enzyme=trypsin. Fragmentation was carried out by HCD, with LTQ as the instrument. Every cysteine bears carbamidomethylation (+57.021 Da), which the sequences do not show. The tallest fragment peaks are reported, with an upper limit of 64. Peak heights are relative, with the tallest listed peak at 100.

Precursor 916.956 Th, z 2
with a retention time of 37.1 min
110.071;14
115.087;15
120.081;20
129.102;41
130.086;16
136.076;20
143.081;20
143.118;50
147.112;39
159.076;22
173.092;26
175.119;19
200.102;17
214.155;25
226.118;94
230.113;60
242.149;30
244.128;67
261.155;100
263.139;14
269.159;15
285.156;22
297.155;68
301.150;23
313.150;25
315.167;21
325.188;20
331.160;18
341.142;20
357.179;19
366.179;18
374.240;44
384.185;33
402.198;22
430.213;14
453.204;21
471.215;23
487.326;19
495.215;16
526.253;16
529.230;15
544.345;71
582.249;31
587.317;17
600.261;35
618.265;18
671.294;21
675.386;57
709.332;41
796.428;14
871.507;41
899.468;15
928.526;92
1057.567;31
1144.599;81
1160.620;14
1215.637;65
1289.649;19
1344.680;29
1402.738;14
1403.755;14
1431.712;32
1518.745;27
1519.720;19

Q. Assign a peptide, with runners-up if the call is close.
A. AATASSEASEGPVMGLINK (confidence 99%)

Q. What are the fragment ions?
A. 115.09 a2 | 129.10 y1-H2O | 130.09 y1-NH3 | 143.08 b2 | 147.11 y1 | 159.08 internal AS | 173.09 internal AT | 226.12 b3-H2O | 244.13 b3 | 261.16 y2 | 297.16 b4-H2O | 315.17 b4 | 331.16 internal ATAS | 374.24 y3 | 384.19 b5-H2O | 402.20 b5 | 471.22 b6-H2O | 487.33 y4 | 544.35 y5 | 600.26 b7-H2O | 671.29 b8-H2O | 675.39 y6 | 871.51 y8 | 928.53 y9 | 1057.57 y10 | 1144.60 y11 | 1215.64 y12 | 1344.68 y13 | 1431.71 y14 | 1518.75 y15

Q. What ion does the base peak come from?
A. m/z 261.155 is labelled y2, which refers to the last 2 residues (NK), charge 1+.

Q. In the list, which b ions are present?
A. b2, b3, b4 and b5.